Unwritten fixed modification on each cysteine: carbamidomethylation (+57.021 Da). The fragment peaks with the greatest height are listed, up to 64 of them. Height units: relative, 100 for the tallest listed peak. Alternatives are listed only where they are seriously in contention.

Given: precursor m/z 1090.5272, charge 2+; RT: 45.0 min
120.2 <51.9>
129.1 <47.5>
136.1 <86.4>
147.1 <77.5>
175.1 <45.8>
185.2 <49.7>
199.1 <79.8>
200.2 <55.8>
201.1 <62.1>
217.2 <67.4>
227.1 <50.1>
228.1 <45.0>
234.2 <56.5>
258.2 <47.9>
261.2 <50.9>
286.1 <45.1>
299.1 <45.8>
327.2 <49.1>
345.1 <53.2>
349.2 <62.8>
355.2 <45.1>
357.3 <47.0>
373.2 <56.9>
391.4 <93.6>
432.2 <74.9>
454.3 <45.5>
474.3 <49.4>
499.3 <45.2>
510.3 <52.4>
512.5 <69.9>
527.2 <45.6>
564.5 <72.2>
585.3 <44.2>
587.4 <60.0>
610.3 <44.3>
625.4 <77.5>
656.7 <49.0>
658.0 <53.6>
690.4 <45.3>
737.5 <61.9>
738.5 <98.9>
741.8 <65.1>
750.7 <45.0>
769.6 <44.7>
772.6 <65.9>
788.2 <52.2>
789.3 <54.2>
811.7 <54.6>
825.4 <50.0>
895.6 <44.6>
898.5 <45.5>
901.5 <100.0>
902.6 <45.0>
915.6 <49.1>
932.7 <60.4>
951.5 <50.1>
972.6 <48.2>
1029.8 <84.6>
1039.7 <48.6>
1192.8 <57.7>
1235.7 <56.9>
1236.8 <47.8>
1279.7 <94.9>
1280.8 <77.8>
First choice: SSEQLENISYGAYILYDSK 99%
Mods: none | Calculated monoisotopic mass: 2179.0321 Da
Identified fragments: 129.1 y1-H2O | 136.1 Imm-Y | 147.1 a2 or y1 | 175.1 b2 | 234.2 y2 | 349.2 y3 | 432.2 b4 | 625.4 y5 | 738.5 y6 | 901.5 b8 or y7 | 972.6 y8 | 1029.8 y9 | 1192.8 y10 | 1279.7 y11 | 1280.8 y11 13C

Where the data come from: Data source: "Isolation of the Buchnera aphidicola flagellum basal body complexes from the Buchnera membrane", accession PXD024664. Organism: Buchnera aphidicola str. APS (Acyrthosiphon pisum). The sample: strain: APS (symbiont of Acyrthosiphon pisum); material: Buchnera cells isolated from pea aphids; host: Acyrthosiphon pisum line LSR1, 4th instar. Cleavage enzyme: trypsin. Which instrument? Orbitrap Fusion. MS2 resolution: low (0.5 m/z tolerance).